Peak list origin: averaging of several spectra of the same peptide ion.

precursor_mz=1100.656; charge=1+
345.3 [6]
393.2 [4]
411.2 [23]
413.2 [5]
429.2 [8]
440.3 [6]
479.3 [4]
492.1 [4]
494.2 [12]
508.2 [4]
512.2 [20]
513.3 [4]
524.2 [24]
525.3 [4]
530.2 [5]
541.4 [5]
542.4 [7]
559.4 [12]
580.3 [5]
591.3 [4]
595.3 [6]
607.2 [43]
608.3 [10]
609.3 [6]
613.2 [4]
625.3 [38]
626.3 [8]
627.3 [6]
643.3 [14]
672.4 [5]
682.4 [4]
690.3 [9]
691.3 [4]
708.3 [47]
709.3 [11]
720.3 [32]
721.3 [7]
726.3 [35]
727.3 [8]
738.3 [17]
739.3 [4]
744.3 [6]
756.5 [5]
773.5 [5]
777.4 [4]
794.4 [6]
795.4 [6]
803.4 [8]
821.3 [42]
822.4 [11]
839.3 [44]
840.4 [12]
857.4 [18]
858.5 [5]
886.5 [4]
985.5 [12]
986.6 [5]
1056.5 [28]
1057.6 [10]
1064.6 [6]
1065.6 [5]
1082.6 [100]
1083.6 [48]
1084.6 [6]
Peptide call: DVLTITLTPK
Reliability: secure, 99%
Elemental formula: C50H89N11O16
Monoisotopic mass: 1099.6489 Da
Fragment annotation:
y5	559.4
y9	985.5
b6	643.3
b8	857.4
b5-H2O	524.2
b6-H2O	625.3
b7-H2O	738.3
b8-H2O	839.3
prec-H2O	1082.6
b5-H2O M+1	525.3
b6-H2O M+1	626.3
b7-H2O M+1	739.3
b8-H2O M+1	840.4
b8 M+1	858.5
y9 M+1	986.6

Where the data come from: This sample is of Rattus norvegicus origin. Fragmentation | CID. Fragment tolerance: 0.5 m/z.